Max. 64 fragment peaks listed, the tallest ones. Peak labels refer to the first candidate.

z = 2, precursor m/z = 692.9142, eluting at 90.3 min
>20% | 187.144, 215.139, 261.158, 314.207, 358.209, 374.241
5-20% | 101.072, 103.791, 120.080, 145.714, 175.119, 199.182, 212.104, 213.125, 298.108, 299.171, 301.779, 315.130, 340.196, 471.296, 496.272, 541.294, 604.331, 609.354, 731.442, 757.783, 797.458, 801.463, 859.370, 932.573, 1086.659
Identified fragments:
358.209 y(3)
261.158 y(2)
374.241 internal LIF
471.296 y(4)
299.171 b(3)
731.442 y(6)
101.072 immonium Q
120.080 immonium F
315.130 internal GQE
340.196 y(3)-H2O
212.104 internal PN
1086.659 y(9)
541.294 b(5)
801.463 b(7)
Peptide matches:
#1 IGQELIFLLPNK | 0.99
PTMs: none
Precursor mass error: +0.9 ppm
Bonds covered: 7 of 11
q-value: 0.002
Measured neutral mass: 1383.814 Da
Specificity: one end was not made by the enzyme

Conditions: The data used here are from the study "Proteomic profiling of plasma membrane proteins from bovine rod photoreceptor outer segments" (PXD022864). The study's record names Bos taurus and Mus musculus. Conditions of this sample: material: retina serial section; section number: 2. Proteolysis: trypsin. Spectra were acquired by HCD fragmentation; the instrument was Q Exactive HF.